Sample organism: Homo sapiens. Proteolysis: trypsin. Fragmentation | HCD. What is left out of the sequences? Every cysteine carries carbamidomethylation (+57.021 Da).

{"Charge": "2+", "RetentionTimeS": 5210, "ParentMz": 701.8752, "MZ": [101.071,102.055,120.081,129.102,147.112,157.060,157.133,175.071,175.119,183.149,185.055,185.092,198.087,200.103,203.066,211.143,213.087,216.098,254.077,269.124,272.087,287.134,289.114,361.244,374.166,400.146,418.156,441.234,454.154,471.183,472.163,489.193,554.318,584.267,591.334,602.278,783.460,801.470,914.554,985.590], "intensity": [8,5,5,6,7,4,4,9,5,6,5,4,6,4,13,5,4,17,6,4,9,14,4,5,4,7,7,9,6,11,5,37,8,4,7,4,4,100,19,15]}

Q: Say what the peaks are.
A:
y7 801.470
b5 489.193
y8 914.554
int. SQ 216.098
y9 985.590
int. SQA 287.134
b2 203.066
b5-H2O 471.183
a2 175.071
b3-H2O 272.087
int. PITE 441.234
int. PITEL 554.318
imm Q 101.071
b4-H2O 400.146
y1 147.112
y5 591.334
b4 418.156
int. IP-CO 183.149
y1-H2O 129.102
int. SQ-H2O 198.087
imm E 102.055
y3 361.244
b2-H2O 185.055
int. IP 211.143
b5-NH3 472.163
b6 602.278
b6-H2O 584.267
int. QA 200.103
int. SSQA 374.166
y7-H2O 783.460
int. SQA-H2O 269.124

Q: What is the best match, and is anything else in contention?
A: {"DSSQAIPITELTK": 0.99}